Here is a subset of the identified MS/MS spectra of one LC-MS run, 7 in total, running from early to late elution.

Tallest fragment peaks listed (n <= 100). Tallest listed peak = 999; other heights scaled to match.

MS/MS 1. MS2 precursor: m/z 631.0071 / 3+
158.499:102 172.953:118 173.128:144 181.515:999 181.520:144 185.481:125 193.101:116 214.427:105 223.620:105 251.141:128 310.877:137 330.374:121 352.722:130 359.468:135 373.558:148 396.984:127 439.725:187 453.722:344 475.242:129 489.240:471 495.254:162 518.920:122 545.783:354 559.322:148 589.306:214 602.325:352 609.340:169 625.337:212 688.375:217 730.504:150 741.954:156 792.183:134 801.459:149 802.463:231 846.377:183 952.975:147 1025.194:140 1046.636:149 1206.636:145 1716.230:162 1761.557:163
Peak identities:
| m/z | ion |
|---|---|
| 589.306 | y7 |
| 688.375 | y8 +V |
| 801.459 | y9 +L |
| 453.722 | b8^2+ |
| 489.240 | b9^2+ +A |
| 545.783 | b10^2+ +L |
| 602.325 | b11^2+ +L |
| 625.337 | parent-17^3+ |
Putative peptide: C[Carbamidomethyl]IRQPGGHALLVGVGGSGR [0.90]
Elemental formula: C79H135N29O23S
Precursor error: -0.6 ppm
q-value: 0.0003

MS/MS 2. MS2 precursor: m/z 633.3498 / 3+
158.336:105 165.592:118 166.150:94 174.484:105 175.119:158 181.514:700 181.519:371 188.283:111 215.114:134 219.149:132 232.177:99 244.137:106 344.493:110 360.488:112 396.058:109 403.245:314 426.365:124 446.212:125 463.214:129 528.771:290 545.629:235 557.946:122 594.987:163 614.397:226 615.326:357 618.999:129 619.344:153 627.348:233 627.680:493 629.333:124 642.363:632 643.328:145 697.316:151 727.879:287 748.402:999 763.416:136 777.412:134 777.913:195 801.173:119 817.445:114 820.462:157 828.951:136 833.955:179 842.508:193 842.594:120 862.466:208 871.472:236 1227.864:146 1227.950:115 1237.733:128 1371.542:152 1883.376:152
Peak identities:
| m/z | ion |
|---|---|
| 175.119 | y1 +R |
| 614.397 | y6 |
| 842.508 | y8 +VE |
| 642.363 | y13^2+ |
| 748.402 | y15^2+ +PD |
| 403.245 | b3 +VFR |
| 615.326 | b5 +PD |
| 528.771 | b10^2+ |
| 727.879 | b14^2+ |
| 777.412 | b15^2+ +V |
| 833.955 | b16^2+ +L |
| 862.466 | b17^2+ +G |
| 215.114 | y2-17 |
| 817.445 | y16-18^2+ |
| 219.149 | a2 |
| 627.348 | parent-18^3+ |
| 627.680 | parent-17^3+ |
| 777.913 | b15^2+ isotope |
Putative peptide: VFRPDGNGGRVEVAVLGR [0.90]
Elemental formula: C82H136N28O24
Precursor error: -0.3 ppm
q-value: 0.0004

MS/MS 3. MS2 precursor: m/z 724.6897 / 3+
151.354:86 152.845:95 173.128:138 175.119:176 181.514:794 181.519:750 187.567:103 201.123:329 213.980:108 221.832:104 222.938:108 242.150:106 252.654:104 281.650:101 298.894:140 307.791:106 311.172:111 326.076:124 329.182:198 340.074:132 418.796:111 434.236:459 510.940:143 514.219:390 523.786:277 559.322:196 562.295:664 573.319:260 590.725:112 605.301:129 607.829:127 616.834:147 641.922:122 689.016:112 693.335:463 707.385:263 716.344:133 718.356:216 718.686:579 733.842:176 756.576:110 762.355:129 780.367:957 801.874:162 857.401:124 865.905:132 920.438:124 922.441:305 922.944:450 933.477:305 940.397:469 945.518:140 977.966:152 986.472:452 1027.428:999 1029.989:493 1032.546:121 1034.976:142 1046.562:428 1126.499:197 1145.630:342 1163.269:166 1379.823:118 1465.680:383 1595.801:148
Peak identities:
| m/z | ion |
|---|---|
| 175.119 | y1 +R |
| 434.236 | y4 +TSA |
| 562.295 | y5 +Q |
| 281.650 | y5^2+ |
| 693.335 | y6 +M |
| 780.367 | y7 +S |
| 940.397 | y8 +C[Carbamidomethyl] |
| 1027.428 | y9 +S |
| 514.219 | y9^2+ |
| 1126.499 | y10 +V |
| 1465.680 | y13 +PEL |
| 801.874 | y14^2+ +H |
| 865.905 | y15^2+ +Q |
| 922.441 | y16^2+ +L |
| 986.472 | y17^2+ +Q |
| 1029.989 | y18^2+ +S |
| 201.123 | b2 +LS |
| 329.182 | b3 +Q |
| 707.385 | b6 +LQH |
| 933.477 | b8 +PE |
| 1046.562 | b9 +L |
| 523.786 | b9^2+ |
| 1145.630 | b10 +V |
| 573.319 | b10^2+ |
| 616.834 | b11^2+ +S |
| 920.438 | b16^2+ |
| 762.355 | y7-18 |
| 977.966 | y17-17^2+ |
| 311.172 | b3-18 |
| 607.829 | b11-18^2+ |
| 173.128 | a2 |
| 718.686 | parent-18^3+ |
| 242.150 | internal-QL |
| 922.944 | y16^2+ isotope |
Putative peptide: LSQLQHPELVSC[Carbamidomethyl]SMQTSAR [0.99]
Elemental formula: C89H150N28O31S2
Precursor error: +0.4 ppm
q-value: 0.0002

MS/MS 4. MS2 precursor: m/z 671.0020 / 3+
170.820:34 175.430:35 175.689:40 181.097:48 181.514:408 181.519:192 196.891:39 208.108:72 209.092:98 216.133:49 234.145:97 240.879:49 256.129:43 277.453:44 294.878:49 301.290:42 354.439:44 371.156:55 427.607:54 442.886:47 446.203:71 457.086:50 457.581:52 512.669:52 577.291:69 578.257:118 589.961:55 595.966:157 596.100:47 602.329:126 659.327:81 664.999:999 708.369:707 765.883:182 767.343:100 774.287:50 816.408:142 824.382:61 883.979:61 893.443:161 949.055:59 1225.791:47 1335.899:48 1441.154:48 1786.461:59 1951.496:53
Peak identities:
| m/z | ion |
|---|---|
| 234.145 | y2 +SK |
| 602.329 | y11^2+ |
| 708.369 | y13^2+ +PD |
| 765.883 | y14^2+ +D |
| 816.408 | y15^2+ +T |
| 893.443 | y17^2+ +GP |
| 595.966 | y17^3+ |
| 216.133 | y2-18 |
| 208.108 | b2-18 |
| 209.092 | b2-17 |
| 578.257 | b6-18 |
| 767.343 | b15-18^2+ |
| 824.382 | b16-17^2+ |
| 664.999 | parent-18^3+ |
| 256.129 | internal-GPT |
| 371.156 | internal-GPTD |
Putative peptide: QPGPTDPDQAREGMAIISK [0.90]
Elemental formula: C84H139N25O30S
Precursor error: +0.1 ppm
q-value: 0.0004

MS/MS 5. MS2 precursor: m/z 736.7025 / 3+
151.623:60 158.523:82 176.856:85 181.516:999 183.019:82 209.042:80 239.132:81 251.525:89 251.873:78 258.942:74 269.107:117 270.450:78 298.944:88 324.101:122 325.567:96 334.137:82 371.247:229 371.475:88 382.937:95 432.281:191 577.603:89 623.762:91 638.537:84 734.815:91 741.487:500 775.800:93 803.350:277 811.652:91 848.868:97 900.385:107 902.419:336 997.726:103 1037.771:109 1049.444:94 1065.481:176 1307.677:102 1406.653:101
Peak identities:
| m/z | ion |
|---|---|
| 432.281 | y4 |
| 741.487 | y7 +PLV |
| 371.247 | y7^2+ |
| 269.107 | b2 +MH |
| 803.350 | b7 |
| 902.419 | b8 +V |
| 1065.481 | b9 +Y |
Putative peptide: MHSINGYVYC[Carbamidomethyl]NQPLVTIAK [0.90]
Elemental formula: C98H154N26O28S2
Precursor error: -0.5 ppm
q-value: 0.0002

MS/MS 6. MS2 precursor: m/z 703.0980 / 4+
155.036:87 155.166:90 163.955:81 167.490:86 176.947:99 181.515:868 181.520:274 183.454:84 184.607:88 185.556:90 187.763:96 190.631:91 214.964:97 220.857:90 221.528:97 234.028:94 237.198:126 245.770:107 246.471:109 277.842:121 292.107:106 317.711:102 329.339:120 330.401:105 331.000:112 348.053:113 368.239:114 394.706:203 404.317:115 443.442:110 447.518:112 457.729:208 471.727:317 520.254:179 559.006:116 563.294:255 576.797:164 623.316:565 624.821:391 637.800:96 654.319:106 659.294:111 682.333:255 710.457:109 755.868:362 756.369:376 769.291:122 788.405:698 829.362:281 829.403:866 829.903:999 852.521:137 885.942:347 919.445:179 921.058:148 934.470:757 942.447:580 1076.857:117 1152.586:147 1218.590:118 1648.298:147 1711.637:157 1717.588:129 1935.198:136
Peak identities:
| m/z | ion |
|---|---|
| 624.821 | y10^2+ |
| 682.333 | y11^2+ +D |
| 755.868 | y12^2+ +F |
| 829.403 | y13^2+ +F |
| 885.942 | y14^2+ +I |
| 934.470 | y15^2+ +P |
| 623.316 | y15^3+ |
| 829.362 | b6 |
| 942.447 | b7 +L |
| 471.727 | b7^2+ |
| 520.254 | b8^2+ +P |
| 1152.586 | b9 +I |
| 576.797 | b9^2+ |
| 756.369 | y12^2+ isotope |
| 829.903 | y13^2+ isotope |
Putative peptide: LDYHHYLPIFFDGIRETQEPYR [0.90]
Elemental formula: C132H185N33O36
Precursor error: -1.1 ppm
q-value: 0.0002

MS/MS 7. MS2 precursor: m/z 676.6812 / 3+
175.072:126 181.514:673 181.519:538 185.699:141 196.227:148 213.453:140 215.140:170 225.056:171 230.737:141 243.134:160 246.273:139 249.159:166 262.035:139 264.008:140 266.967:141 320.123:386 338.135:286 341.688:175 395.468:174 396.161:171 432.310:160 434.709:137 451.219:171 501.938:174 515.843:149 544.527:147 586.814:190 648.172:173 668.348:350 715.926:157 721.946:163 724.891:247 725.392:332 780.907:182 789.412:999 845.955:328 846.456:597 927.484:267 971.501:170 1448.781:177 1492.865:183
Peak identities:
| m/z | ion |
|---|---|
| 586.814 | y10^2+ |
| 668.348 | y11^2+ +Y |
| 1448.781 | y12 +I |
| 724.891 | y12^2+ |
| 789.412 | y13^2+ +E |
| 845.955 | y14^2+ +L |
| 927.484 | y15^2+ +Y |
| 175.072 | b2 +SS |
| 338.135 | b3 +Y |
| 451.219 | b4 +L |
| 320.123 | b3-18 |
| 725.392 | y12^2+ isotope |
| 846.456 | y14^2+ isotope |
Putative peptide: SSYLEIYNEEVRDLLGK [0.90]
Elemental formula: C90H142N22O31
Precursor error: +0.3 ppm
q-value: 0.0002

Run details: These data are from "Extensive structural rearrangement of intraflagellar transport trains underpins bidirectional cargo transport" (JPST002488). The sample was taken from Chlamydomonas reinhardtii. Deciliated cilia cross-linked in situ with 1 mM DSSO, acetone precipitated, reduced, alkylated, digested with trypsin/LysC, C18 desalted, fractionated by Superdex 30 size exclusion chromatography; Orbitrap Eclipse LC-MS with FAIMS at several compensation voltages. The sample: strain: CC-4422 (dhc1b-3, mt+); genotype: dhc1b-3 temperature-sensitive dynein-2 heavy chain mutant; material: cilia; treatment: 34 °C for 10 hours, in situ DSSO cross-linking; medium: Tris-acetate-phosphate (TAP); extract: DSSO cross-linked peptides, size exclusion chromatography fraction; fraction: SEC C4. Digestion protease: trypsin. Source instrument: Orbitrap Eclipse.